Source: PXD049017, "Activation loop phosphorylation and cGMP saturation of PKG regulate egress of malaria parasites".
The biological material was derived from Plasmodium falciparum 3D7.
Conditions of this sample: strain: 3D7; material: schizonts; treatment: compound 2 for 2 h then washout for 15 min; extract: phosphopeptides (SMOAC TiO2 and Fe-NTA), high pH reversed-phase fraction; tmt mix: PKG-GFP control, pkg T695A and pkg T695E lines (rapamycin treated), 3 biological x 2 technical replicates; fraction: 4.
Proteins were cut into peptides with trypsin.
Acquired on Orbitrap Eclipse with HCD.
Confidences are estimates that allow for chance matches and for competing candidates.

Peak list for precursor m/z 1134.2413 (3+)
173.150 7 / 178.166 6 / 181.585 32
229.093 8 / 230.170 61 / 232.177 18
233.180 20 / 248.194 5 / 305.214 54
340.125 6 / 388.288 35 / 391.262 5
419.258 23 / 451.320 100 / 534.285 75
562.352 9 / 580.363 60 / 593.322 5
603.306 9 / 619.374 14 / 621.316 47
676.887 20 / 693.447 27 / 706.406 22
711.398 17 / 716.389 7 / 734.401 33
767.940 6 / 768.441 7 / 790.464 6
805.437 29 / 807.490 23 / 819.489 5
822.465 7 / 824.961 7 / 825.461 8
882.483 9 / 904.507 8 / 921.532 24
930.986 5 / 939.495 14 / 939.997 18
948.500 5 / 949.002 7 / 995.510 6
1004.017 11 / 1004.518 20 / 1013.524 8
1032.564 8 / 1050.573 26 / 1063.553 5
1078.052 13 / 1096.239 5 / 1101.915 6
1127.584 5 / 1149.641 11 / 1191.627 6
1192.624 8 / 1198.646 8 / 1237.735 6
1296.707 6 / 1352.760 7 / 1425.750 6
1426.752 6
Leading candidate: (tmtpro)-NDSIAK(tmtpro)DS(ph)LNNDEFVENNLEK(tmtpro) [99%]
Formula: C124[13C]21H234N31[15N]6O53P | Calculated mass: 3399.7017 Da | Precursor error: +0.1 ppm | Bonds covered: 16 of 20 | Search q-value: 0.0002 | Precursor neutral mass: 3399.702 Da
Annotation: y(1) 451.32, y(2) 580.36, y(3) 693.45, y(4) 807.49, y(5) 921.53, y(6) 1050.57, y(7) 1149.64, y(8) 1296.71, y(9) 1425.75, b(1) 419.26, b(2) 534.29, b(3) 621.32, b(4) 734.40, b(5) 805.44, b(6) 1237.74, b(6)++ 619.37, b(7) 1352.76, b(7)++ 676.89, y(2)-H2O 562.35, y(4)-NH3 790.46, y(5)-NH3 904.51, y(6)-H2O 1032.56, b(3)-H2O 603.31, b(4)-H2O 716.39, b(8)-H3PO4++ 711.40, b(9)-H3PO4++ 767.94, b(10)-H3PO4++ 824.96, b(12)-H3PO4++ 939.50, b(13)-H3PO4++ 1004.02, a(1) 391.26, a(3) 593.32, a(4) 706.41, NN internal 229.09, intact tag 305.21, b(9)-H3PO4++ isotope 768.44, b(10)-H3PO4++ isotope 825.46, b(12)-H3PO4++ isotope 940.00, b(13)-H3PO4++ isotope 1004.52, y(9) isotope 1426.75